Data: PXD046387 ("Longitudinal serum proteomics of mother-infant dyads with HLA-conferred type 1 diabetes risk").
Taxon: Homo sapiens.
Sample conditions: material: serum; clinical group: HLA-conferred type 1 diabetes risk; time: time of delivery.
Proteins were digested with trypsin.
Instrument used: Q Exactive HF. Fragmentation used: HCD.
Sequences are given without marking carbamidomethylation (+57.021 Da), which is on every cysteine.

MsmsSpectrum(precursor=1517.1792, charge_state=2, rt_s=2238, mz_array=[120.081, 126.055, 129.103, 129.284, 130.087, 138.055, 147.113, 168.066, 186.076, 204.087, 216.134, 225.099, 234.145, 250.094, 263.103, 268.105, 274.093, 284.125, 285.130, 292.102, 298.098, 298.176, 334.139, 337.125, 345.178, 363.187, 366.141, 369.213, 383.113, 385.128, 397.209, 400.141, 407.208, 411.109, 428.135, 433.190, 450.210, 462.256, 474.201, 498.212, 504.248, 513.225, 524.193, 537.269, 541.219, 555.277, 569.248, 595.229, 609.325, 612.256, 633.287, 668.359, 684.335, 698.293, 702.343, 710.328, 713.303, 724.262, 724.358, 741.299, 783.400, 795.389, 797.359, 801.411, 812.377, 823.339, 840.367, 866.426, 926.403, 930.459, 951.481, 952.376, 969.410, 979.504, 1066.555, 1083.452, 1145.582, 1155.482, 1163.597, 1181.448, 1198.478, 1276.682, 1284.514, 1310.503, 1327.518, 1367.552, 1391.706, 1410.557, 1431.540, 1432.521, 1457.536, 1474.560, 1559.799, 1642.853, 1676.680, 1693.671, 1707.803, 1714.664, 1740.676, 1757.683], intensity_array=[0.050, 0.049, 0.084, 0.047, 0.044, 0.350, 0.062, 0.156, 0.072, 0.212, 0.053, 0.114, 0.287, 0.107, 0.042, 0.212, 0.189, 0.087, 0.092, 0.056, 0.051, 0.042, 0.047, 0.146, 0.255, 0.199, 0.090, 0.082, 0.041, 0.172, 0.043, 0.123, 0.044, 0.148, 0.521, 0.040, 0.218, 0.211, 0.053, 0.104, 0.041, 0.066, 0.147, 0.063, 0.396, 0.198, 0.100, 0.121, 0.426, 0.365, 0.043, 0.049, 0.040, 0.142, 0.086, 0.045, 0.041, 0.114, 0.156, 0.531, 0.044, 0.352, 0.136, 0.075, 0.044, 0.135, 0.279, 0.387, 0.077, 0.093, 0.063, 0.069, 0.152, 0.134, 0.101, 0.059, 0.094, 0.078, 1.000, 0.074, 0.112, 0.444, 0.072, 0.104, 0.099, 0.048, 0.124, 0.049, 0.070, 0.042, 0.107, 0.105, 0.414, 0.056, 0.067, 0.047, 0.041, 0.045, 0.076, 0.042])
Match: [Carbamyl]-SHCIAEVENDEM[Oxidation]PADLPSLAADFVESK (0.90)
PTMs: carbamylation on the N-terminus and oxidation on M12
Formula: C127H197N33O49S2
Calculated mass: 3032.3379 Da
Precursor error: +1.9 ppm
Intensity explained: 66%
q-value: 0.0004
Source protein: Albumin (ALB, P02768)
Position in protein: 311-337
Protein's organism: Homo sapiens
Measured neutral mass: 3032.344 Da
Order not shown by the fragments: S1-H2, P13-A14, P17-S18
Explained peaks: imm(F) 120.081 | y1-H2O 129.103 | y1-NH3 130.087 | y1 147.113 | y2-H2O 216.134 | y2 234.145 | b2-H2O 250.094 | int(DF) 263.103 | b2 268.105 | int(PAD) 284.125 | int(HC) 298.098 | int(LPS) 298.176 | int(ADF) 334.139 | y3-H2O 345.178 | y3 363.187 | int(PSLA) 369.213 | int(PADL) 397.209 | a3 400.141 | b3 428.135 | y4 462.256 | int(CIAE) 474.201 | a4 513.225 | b4 541.219 | int(PSLAAD) 555.277 | y5 609.325 | b5 612.256 | a6 713.303 | y6 724.358 | b6 741.299 | y7 795.389 | a7 812.377 | b7 840.367 | y8 866.426 | b8 969.410 | y9 979.504 | b9 1083.452 | y11-H2O 1145.582 | y11 1163.597 | b10-NH3 1181.448 | b10 1198.478 | y12 1276.682 | b11-NH3 1310.503 | b11 1327.518 | y13 1391.706 | b12-CH4SO 1410.557 | b12-NH3 1457.536 | b12 1474.560 | y15 1559.799 | b15-CH4SO 1693.671 | b15 1757.683